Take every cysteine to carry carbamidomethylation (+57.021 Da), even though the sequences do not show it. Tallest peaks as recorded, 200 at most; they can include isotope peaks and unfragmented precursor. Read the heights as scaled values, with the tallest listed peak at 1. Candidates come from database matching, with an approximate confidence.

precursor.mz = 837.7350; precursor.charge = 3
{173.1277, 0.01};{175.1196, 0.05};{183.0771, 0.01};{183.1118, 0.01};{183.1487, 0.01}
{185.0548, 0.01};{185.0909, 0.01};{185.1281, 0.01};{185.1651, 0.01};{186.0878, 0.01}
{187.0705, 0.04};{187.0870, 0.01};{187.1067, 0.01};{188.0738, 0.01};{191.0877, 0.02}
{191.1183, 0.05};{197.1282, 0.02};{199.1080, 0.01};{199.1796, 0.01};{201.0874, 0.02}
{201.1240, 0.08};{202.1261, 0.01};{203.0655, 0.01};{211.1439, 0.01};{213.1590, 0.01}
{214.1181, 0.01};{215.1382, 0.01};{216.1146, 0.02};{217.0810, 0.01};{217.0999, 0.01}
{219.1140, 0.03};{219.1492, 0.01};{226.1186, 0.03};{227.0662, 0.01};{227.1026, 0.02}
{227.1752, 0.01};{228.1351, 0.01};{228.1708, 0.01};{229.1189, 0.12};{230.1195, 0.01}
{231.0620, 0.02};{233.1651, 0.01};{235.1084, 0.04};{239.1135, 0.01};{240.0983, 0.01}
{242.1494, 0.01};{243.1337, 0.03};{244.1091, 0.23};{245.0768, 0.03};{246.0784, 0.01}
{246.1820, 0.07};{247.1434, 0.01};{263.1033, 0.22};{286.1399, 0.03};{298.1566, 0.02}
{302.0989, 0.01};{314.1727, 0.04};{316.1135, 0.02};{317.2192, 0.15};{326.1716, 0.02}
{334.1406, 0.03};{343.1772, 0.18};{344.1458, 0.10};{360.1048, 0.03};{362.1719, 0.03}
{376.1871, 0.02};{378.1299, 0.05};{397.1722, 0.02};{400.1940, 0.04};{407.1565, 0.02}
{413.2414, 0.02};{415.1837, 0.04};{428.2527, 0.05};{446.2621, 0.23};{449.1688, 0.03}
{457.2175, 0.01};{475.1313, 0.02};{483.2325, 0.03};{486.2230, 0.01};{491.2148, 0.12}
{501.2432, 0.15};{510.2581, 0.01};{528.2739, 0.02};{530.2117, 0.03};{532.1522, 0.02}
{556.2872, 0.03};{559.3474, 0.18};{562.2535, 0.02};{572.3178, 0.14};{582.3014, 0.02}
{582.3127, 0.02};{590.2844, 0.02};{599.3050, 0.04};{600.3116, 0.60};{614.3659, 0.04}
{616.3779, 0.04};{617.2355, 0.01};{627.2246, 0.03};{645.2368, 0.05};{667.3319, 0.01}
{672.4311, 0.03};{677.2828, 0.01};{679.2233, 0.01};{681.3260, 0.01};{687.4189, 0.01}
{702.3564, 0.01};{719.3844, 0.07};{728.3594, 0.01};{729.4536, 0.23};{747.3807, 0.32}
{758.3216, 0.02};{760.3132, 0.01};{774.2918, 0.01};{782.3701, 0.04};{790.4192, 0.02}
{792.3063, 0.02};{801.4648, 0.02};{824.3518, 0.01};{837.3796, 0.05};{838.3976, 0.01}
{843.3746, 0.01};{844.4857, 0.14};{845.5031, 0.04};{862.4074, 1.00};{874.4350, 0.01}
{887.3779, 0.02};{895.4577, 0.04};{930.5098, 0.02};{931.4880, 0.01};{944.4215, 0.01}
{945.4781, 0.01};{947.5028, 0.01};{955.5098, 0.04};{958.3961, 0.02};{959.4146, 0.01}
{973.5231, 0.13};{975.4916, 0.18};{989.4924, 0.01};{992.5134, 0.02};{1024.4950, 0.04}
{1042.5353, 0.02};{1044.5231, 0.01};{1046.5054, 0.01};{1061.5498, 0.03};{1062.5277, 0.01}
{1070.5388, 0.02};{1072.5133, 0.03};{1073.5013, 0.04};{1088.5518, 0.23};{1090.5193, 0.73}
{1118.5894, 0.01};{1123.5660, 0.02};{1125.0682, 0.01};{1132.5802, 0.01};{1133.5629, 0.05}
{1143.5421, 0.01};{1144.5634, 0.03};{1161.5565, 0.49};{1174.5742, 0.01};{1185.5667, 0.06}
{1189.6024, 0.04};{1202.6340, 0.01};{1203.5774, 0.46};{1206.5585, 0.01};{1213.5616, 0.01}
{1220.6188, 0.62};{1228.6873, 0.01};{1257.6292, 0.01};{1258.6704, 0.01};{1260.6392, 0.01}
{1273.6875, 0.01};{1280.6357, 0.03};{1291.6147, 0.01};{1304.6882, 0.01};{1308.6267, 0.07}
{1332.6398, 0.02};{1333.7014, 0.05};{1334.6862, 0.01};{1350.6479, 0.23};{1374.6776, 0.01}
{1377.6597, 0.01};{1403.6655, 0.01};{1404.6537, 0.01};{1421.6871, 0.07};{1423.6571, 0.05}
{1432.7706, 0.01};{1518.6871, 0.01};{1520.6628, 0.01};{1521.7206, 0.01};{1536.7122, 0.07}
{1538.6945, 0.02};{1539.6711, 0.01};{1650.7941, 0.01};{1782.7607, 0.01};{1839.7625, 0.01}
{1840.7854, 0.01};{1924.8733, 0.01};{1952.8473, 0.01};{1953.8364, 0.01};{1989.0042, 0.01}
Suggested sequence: RDGATVFDLDAFDDEDGLIEAVK
Posterior probability: 0.99
Mods: none; Molecular formula: C109H167N27O41; Mass error: +0.8 ppm; Matched intensity: 74%; Cleavages seen: 18 of 22; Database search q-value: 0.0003; Protein's organism: Streptomyces rimosus; Order taken from the database: R1-A4, V22-K23
Fragment matches:
m/z 862.4074: b(8)
m/z 1090.5193: b(10)
m/z 600.3116: b(6)
m/z 1161.5565: b(11)
m/z 1203.5774: y(11)
m/z 747.3807: b(7)
m/z 1088.5518: y(10)
m/z 446.2621: y(4)
m/z 1350.6479: y(12)
m/z 729.4536: y(7)
m/z 263.1033: int FD
m/z 975.4916: b(9)
m/z 559.3474: y(5)
m/z 317.2192: y(3)
m/z 501.2432: b(5)
m/z 572.3178: a(6)
m/z 844.4857: y(8)
m/z 973.5231: y(9)
m/z 229.1189: int DL
m/z 491.2148: int FDLD
m/z 344.1458: int DLD
m/z 201.1240: int TV
m/z 719.3844: a(7)
m/z 246.1820: y(2)
m/z 1421.6871: y(13)
m/z 1308.6267: b(12)
m/z 1536.7122: y(14)
m/z 1185.5667: y(11)-18
m/z 1133.5629: a(11)
m/z 1423.6571: b(13)
m/z 191.1183: int AF-28
m/z 428.2527: y(4)-18
m/z 378.1299: int FDD
m/z 955.5098: y(9)-18
m/z 235.1084: int FD-28
m/z 187.0705: int DA
m/z 415.1837: int DLDA
m/z 314.1727: int IEA
m/z 1073.5013: b(10)-17
m/z 400.1940: b(4)
m/z 360.1048: int DDE
m/z 1072.5133: b(10)-18
m/z 483.2325: b(5)-18
m/z 334.1406: int DAF
m/z 672.4311: y(6)
m/z 245.0768: int DE
m/z 219.1140: int AF
m/z 362.1719: int VFD
m/z 1280.6357: a(12)
m/z 286.1399: int DGL
m/z 243.1337: int IE
m/z 449.1688: int DAFD
m/z 582.3014: b(6)-18
m/z 413.2414: int GLIE
m/z 231.0620: int DD
m/z 201.0874: int EA
m/z 376.1871: int FDL
m/z 1070.5388: y(10)-18
m/z 475.1313: int DDED
m/z 1332.6398: y(12)-18
m/z 302.0989: int EDG
m/z 1143.5421: b(11)-18
m/z 1518.6871: y(14)-18
m/z 183.1118: int TV-18
m/z 173.1277: int TV-28
m/z 1839.7625: b(17)
m/z 215.1382: int IE-28
m/z 230.1195: int DL isotope
m/z 217.0810: int DE-28
m/z 1062.5277: a(10)
m/z 219.1492: int VF-28
m/z 1404.6537: y(13)-17
m/z 1952.8473: b(18)
m/z 947.5028: a(9)
m/z 247.1434: int VF
m/z 1782.7607: b(16)
m/z 227.0662: int DE-18
m/z 203.0655: int DD-28
m/z 1403.6655: y(13)-18
m/z 202.1261: int TV isotope
m/z 1953.8364: b(18) isotope
m/z 188.0738: int DA isotope
m/z 228.1708: y(2)-18
m/z 1924.8733: a(18)
m/z 199.1796: int LI-28
m/z 183.0771: int EA-18
m/z 246.0784: int DE isotope
m/z 227.1752: int LI
m/z 1520.6628: b(14)-18

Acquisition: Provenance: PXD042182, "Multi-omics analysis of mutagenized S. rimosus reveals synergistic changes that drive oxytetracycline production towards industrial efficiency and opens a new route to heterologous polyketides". The sample analysed here came from Streptomyces rimosus subsp. rimosus. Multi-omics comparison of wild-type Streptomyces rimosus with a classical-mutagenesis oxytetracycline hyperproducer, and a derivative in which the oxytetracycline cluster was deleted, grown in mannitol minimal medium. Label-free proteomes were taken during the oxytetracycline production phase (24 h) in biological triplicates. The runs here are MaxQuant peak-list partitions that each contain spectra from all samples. Experimental condition: material: cells. Digest: trypsin. MS used: Q Exactive HF. The peak lists were processed by MaxQuant, which moves fragments of known charge to their 1+ m/z.